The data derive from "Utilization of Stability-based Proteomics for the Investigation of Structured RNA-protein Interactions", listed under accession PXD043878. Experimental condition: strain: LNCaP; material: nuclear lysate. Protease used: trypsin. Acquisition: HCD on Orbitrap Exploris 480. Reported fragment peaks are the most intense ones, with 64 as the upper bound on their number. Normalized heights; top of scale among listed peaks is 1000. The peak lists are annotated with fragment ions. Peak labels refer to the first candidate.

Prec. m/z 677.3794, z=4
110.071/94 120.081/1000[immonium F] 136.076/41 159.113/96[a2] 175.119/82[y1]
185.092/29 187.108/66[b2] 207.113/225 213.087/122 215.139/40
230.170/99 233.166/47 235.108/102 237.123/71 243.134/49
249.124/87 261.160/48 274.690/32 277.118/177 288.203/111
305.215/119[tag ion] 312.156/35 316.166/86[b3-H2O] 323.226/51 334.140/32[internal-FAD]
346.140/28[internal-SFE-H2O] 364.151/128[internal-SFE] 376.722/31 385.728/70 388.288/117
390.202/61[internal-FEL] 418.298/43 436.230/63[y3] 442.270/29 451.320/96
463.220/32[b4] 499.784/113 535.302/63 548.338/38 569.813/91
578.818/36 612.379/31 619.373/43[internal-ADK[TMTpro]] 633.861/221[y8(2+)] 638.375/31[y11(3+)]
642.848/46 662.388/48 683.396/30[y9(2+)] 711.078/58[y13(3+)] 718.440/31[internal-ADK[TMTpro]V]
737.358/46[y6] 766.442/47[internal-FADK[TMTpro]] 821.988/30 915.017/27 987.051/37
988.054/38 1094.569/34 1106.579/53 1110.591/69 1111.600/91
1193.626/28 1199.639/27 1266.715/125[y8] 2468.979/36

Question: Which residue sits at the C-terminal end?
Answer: That is arginine (R).

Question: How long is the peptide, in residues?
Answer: Number of residues: 18.

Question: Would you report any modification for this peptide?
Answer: Reportable modification: yes; a TMTpro tag on K9 and a TMTpro tag on K12.

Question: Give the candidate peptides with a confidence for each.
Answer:
* VSFELFADK[TMTpro]VPK[TMTpro]TAENFR: high, 99%

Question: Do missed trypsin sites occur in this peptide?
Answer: The chain stayed uncut after K9 and K12, which makes 2.

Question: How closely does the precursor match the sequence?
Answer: The mass error is -5.6 ppm, as the calculated m/z is 677.3832.